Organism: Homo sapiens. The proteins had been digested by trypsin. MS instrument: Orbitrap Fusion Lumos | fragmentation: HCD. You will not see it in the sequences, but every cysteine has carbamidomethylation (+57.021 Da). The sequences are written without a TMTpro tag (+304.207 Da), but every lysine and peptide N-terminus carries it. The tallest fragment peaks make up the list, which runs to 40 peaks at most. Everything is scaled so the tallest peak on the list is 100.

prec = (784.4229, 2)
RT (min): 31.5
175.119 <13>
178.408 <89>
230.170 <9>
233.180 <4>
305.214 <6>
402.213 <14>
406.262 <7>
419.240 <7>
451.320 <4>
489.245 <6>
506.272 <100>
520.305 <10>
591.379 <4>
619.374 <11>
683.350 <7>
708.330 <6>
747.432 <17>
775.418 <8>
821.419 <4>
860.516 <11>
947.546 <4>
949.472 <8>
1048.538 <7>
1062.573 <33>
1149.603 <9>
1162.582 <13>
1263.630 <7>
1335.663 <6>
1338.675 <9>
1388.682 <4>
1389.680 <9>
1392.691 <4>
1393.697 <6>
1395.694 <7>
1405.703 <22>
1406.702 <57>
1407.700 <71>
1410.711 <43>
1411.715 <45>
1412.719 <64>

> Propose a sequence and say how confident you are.
TNVQISDSPFR 99%

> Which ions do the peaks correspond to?
506.272 -> y4, 1062.573 -> b7, 747.432 -> b4, 402.213 -> y3-NH3, 175.119 -> y1, 1162.582 -> y10, 860.516 -> b5, 619.374 -> b3, 520.305 -> b2, 1149.603 -> b8, 949.472 -> y8, 775.418 -> parent-H2O++, 419.240 -> y3, 406.262 -> b1, 1048.538 -> y9, 708.330 -> y6, 489.245 -> y4-NH3, 305.214 -> whole tag, 821.419 -> y7, 947.546 -> b6, 591.379 -> a3